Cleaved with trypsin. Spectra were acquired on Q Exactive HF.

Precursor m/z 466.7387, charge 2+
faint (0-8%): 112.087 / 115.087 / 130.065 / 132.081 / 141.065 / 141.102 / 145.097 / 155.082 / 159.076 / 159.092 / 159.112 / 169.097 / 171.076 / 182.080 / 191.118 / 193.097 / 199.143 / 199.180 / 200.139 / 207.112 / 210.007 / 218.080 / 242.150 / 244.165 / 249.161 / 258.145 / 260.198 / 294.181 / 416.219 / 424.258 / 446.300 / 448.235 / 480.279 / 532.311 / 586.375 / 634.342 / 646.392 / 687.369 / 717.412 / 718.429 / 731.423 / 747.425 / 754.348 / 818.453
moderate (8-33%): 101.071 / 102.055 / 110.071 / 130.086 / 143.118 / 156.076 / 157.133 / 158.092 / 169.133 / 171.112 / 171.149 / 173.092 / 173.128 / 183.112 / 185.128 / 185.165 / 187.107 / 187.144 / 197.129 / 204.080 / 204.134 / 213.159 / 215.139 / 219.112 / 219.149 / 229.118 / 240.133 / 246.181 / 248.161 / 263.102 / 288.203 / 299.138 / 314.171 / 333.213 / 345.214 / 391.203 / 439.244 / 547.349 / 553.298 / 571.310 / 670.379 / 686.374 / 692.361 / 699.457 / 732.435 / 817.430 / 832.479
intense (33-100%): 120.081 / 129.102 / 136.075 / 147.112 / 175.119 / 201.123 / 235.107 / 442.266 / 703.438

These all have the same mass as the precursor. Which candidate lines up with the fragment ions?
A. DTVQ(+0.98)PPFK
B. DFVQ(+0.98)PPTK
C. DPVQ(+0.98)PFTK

The answer is DFVQ(+0.98)PPTK, option B.

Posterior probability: 99%
Assigned peaks: 120.081: imm. F, 129.102: y1-H2O, 130.086: y1-NH3, 147.112: y1, 235.107: a2, 248.161: y2, 263.102: b2, 345.214: y3, 424.258: y4-H2O, 442.266: y4, 553.298: y5-H2O, 571.310: y5, 670.379: y6